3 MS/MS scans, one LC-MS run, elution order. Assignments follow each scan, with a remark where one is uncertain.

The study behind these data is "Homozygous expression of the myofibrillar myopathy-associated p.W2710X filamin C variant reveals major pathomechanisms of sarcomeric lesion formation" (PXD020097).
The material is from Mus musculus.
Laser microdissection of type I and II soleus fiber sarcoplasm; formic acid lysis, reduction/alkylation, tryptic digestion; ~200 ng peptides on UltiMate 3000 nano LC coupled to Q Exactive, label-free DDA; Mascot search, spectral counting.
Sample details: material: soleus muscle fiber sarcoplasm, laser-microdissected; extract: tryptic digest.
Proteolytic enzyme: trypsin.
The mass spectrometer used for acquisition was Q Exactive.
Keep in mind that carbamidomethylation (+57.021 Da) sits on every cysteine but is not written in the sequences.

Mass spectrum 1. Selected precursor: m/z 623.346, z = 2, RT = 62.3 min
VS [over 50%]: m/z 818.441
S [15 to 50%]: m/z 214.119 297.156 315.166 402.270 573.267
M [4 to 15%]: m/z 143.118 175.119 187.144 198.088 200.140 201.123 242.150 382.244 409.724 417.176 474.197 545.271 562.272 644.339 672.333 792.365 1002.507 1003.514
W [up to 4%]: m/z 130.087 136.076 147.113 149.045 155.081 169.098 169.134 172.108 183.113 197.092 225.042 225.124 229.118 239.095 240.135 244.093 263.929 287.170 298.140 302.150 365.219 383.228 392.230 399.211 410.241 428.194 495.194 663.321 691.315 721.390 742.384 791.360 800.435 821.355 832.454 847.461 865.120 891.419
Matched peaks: 147.113 (y(1) +K), 402.270 (y(4) +GVV), 721.390 (y(7) +GFD), 818.441 (y(8) +P), 409.724 (y(8)(2+)), 214.119 (b(2) +VN), 315.166 (b(3) +T), 130.087 (y(1)-NH3), 800.435 (y(8)-H2O), 197.092 (b(2)-NH3), 297.156 (b(3)-H2O), 298.140 (b(3)-NH3), 410.241 (b(4)-H2O), 287.170 (a(3)), 155.081 (int(PG)), 302.150 (int(PGF)), 417.176 (int(PGFD)), 474.197 (int(PGFDG)), 573.267 (int(PGFDGV))
Leading candidate: VNTIPGFDGVVK
Probability: 0.95
Protein's organism: Mus musculus; Precursor neutral mass: 1244.677 Da

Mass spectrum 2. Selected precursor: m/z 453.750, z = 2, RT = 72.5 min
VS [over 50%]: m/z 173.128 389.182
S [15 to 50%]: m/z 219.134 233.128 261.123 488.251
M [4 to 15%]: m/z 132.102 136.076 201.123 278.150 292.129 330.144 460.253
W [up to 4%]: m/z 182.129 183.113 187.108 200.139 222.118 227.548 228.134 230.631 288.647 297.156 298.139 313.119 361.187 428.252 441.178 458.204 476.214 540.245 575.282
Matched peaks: no ion series assigned
Leading candidate: unidentified
Precursor neutral mass: 905.485 Da

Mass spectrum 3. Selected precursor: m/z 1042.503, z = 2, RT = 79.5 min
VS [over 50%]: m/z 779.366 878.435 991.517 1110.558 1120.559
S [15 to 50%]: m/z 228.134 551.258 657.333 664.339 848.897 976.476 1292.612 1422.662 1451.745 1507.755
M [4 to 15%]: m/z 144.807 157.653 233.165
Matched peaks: no ion series assigned
Leading candidate: no confident match
Precursor neutral mass: 2082.991 Da